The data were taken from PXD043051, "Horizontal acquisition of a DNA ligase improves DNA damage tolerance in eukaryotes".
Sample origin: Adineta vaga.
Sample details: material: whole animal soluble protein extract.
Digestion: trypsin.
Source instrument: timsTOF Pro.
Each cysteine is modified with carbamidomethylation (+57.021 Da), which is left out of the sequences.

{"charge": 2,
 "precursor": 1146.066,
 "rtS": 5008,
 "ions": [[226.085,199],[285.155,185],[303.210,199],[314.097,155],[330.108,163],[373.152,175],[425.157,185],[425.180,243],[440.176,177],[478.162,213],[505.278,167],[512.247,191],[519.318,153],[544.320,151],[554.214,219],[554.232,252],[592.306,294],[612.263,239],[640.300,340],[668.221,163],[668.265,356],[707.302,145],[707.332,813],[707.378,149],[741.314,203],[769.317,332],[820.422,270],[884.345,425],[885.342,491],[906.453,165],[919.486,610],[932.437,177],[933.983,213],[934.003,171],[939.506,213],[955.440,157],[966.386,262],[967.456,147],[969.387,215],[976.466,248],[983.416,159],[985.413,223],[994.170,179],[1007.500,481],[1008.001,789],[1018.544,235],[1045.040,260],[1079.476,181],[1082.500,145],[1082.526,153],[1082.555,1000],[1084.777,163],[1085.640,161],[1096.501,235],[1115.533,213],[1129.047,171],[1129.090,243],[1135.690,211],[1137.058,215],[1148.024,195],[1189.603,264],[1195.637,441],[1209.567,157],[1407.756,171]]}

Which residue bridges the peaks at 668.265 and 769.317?
Gap of 101.052 observed, consistent with residue mass 101.048 for threonine (T).

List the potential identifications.
NYFENTDVLIYVIDSSDRK
Est. probability: 0.99

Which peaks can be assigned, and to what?
y9 1082.555 | y6 707.332 | y17²⁺ M+1 1008.001 | y8 919.486 | y17²⁺ 1007.500 | y10 1195.637 | b7 884.345 | b5 668.265 | b6 769.317 | y5 592.306 | y7 820.422 | b8-NH3 966.386 | b4 554.232 | b3 425.180 | b9 1096.501 | precursor-H2O²⁺ 1137.058 | y16²⁺ 933.983 | y2 303.210 | b9-NH3 1079.476 | y12 1407.756 | y4 505.278 | b8 983.416 | b10 1209.567

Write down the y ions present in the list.
y2, y4, y5, y6, y7, y8, y9, y10, y12, y16 and y17.

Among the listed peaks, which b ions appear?
b3, b4, b5, b6, b7, b8, b9 and b10.

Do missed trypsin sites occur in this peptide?
It contains 1, located after R18.

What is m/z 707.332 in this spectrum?
Ion y6 is the peak at m/z 707.332: the last 6 residues (DSSDRK), charge 1+.